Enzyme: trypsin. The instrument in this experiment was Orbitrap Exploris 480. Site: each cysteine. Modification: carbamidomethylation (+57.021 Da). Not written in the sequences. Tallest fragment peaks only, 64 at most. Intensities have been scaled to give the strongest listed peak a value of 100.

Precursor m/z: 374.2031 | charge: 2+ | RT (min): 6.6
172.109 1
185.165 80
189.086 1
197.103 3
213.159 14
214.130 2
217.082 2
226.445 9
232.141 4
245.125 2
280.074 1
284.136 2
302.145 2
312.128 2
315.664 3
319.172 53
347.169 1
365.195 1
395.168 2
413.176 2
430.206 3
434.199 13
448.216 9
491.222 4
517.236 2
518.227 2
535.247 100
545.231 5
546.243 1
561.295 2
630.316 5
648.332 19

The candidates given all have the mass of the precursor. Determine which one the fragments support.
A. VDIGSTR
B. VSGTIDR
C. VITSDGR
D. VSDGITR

C, VITSDGR. Totals of matched b and y ions: 1 for A, 2 for B, 6 for C and 2 for D.

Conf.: 0.98
Ion assignments: 185.165 a2+ | 189.086 int(TS) | 213.159 b2+ | 214.130 y2-H2O+ | 232.141 y2+ | 315.664 y6-H2O++ | 347.169 y3+ | 365.195 prec-H2O++ | 434.199 y4+ | 517.236 y5-H2O+ | 535.247 y5+ | 630.316 y6-H2O+ | 648.332 y6+